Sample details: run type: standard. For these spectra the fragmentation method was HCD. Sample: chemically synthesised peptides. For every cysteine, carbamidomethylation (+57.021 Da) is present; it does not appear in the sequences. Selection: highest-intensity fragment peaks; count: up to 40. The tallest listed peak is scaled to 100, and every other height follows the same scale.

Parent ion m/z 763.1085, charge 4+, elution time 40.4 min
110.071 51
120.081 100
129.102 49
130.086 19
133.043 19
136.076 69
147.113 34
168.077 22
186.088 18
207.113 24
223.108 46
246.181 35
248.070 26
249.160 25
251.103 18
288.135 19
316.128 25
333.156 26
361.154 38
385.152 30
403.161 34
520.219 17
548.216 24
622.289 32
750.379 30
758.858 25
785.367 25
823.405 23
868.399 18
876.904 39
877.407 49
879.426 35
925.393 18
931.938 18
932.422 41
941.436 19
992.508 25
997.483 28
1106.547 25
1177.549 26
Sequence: QGFSYLSCLIQHEENHNIEKCSEVK (prob. 99%)
Mods: only the fixed ones; Chemical formula: C130H201N37O44S2; Monoisotopic mass: 3048.4070 Da; Precursor error: -0.7 ppm; Explained intensity: 85%; Observed mass: 3048.405 Da
Peak assignments:
mz,ion
147.113,y1
246.181,y2
622.289,y5
750.379,y6
879.426,y7
992.508,y8
1106.547,y9
876.904,y14++
997.483,y16++
1177.549,y19++
785.367,y19+++
877.407,y21+++
186.088,b2
333.156,b3
129.102,y1-H2O
130.086,y1-NH3
868.399,y14-NH3++
931.938,y15-H2O++
932.422,y15-NH3++
168.077,b2-H2O
316.128,b3-NH3
403.161,b4-NH3
925.393,b8-H2O
758.858,precursor-NH3++++
223.108,internal-SY-CO
248.070,internal-SC
251.103,internal-SY
361.154,internal-LSC
110.071,imm(H)
120.081,imm(F)
133.043,imm(C(cam))
136.076,imm(Y)